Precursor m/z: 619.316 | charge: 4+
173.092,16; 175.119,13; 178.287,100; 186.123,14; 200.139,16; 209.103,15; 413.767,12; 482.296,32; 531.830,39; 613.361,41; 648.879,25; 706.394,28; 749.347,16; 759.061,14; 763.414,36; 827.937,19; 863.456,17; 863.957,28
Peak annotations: 613.36 = y(10)++, 531.83 = y(9)++, 763.41 = y(13)++, 482.30 = y(8)++, 706.39 = y(12)++, 863.96 = y(15)++ iso1, 648.88 = y(11)++, 827.94 = y(14)++, 863.46 = y(15)++, 749.35 = b(7), 173.09 = a(2), 209.10 = int HA, 186.12 = int GK, 175.12 = y(1), 413.77 = y(7)++
Sequence: AEGKSEFAENDAYVHATPLIRR
Match confidence: strong
Could also be: nothing close
Mods: none | Calculated mass: 2473.2350 Da | Share of listed intensity explained: 73% | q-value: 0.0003 | Protein's organism: Escherichia coli | Measured neutral mass: 2473.235 Da | Residues the ladder does not order: A1-F7, A16-R21

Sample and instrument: Taxon: Escherichia coli. Sample conditions: run type: fraction series; strain: K12; material: affinity pull-down eluate from cell lysate; genotype: SPA-tagged yacL; treatment: anti-FLAG pull-down, bait YacL; extract: sulfo-SDA crosslinked tryptic peptides, peptide size exclusion fraction; fraction: SEC fraction 08. Cleavage enzyme: trypsin. The instrument in this experiment was Orbitrap Fusion Lumos.